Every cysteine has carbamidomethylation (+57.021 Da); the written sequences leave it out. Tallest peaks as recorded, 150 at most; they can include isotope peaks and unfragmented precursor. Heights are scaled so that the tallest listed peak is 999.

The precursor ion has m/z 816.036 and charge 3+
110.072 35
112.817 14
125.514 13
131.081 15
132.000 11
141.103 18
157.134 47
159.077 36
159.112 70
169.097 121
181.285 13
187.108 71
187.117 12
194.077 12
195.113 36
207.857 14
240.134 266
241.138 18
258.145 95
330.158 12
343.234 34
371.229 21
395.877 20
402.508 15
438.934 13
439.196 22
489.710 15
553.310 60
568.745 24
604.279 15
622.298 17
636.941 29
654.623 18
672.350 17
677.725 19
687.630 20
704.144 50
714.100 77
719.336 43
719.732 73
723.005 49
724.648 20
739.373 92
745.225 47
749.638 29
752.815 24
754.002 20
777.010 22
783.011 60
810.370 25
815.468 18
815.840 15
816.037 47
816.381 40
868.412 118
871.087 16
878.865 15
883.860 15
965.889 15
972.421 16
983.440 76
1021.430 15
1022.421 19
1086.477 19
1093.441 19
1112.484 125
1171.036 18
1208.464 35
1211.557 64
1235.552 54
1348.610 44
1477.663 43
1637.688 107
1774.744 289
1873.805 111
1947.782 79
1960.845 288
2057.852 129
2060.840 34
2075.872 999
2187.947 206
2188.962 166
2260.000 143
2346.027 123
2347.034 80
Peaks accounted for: 110.07 Imm-H; 131.08 int SA-CO; 159.08 int SA; 159.11 a(2); 169.10 b(2)-H2O; 187.11 b(2); 240.13 b(3)-H2O; 241.14 b(3)-H2O iso1; 258.15 b(3); 343.23 a(4); 371.23 b(4); 439.20 int N(+0.98)SVH; 553.31 y(4); 672.35 b(7); 739.37 y(6); 754.00 y(19)+++; 783.01 y(20)+++; 810.37 parent-NH3+++; 816.04 parent+++; 868.41 y(7); 878.87 y(14)-H2O++; 972.42 y(16)-NH3++; 983.44 y(8); 1086.48 y(18)-NH3++; 1112.48 y(9); 1211.56 y(10); 1235.55 b(11); 1348.61 y(11); 1477.66 y(12); 1637.69 y(13); 1774.74 y(14); 1873.81 y(15); 1960.85 y(16); 2057.85 y(17)-H2O; 2075.87 y(17); 2260.00 y(19)
Peptide: VSALN(+0.98)SVHCEHVEDEGESRYK (prob. 98%)
Molecular formula: C101H156N30O39S; From protein: Acetyl-CoA carboxylase 1 (ACACA, Q13085); Observed mass: 2445.086 Da; Residues whose order the peaks leave open: G16-E17, S18-K21

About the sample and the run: Taxonomy: Homo sapiens. Recorded for this sample: strain: HEK293T; material: cell lysate pulldown; extract: neutravidin affinity pulldown. Digestion enzyme: trypsin. Source instrument: Orbitrap Exploris 480. Processing: isotope clusters collapsed and converted to charge 1; other peaks left as measured.